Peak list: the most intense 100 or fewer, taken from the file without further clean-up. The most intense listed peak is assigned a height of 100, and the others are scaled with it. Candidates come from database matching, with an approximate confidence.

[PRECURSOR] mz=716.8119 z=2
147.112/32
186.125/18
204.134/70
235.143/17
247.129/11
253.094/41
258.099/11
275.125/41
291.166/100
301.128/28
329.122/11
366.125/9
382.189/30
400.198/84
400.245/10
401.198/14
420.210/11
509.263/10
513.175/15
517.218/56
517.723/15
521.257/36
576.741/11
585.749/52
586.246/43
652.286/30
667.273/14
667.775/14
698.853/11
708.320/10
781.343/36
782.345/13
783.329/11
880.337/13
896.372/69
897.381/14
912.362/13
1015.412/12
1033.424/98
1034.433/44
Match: VYHHDMETESGK 99%
Molecular formula: C60H89N17O22S
Precursor error: +0.3 ppm
Intensity explained: 93%
Backbone bonds with an ion: 11 of 11
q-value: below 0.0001
Neutral mass: 1431.609 Da
Order taken from the database: none
Fragment ions: y1 = 147.112; y2-H2O = 186.125; y2 = 204.134; a2 = 235.143; internal-HH-CO = 247.129; internal-HD = 253.094; internal-HH = 275.125; y3 = 291.166; internal-YH = 301.128; b3-H2O = 382.189; b3 = 400.198; b3 isotope = 401.198; y4 = 420.210; internal-HDME = 513.175; y9++ = 517.218; y9++ isotope = 517.723; y5 = 521.257; y10-H2O++ = 576.741; y10++ = 585.749; y10++ isotope = 586.246; b5 = 652.286; y11++ = 667.273; y11++ isotope = 667.775; y7 = 781.343; y7 isotope = 782.345; b6 = 783.329; y8 = 896.372; y8 isotope = 897.381; b7 = 912.362; y9-H2O = 1015.412; y9 = 1033.424; y9 isotope = 1034.433

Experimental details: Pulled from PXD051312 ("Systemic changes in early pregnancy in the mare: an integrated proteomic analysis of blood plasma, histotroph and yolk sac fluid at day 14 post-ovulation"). Sample from Equus caballus. The study examines systemic proteome changes in early equine pregnancy by comparing blood plasma from pregnant and non-pregnant Thoroughbred mares at day 14 after ovulation. Plasma results were aligned with proteomes of uterine fluid (histotroph) and conceptus yolk sac fluid from 14-day pregnant mares. The proteins had been digested by trypsin. Dissociation method: HCD.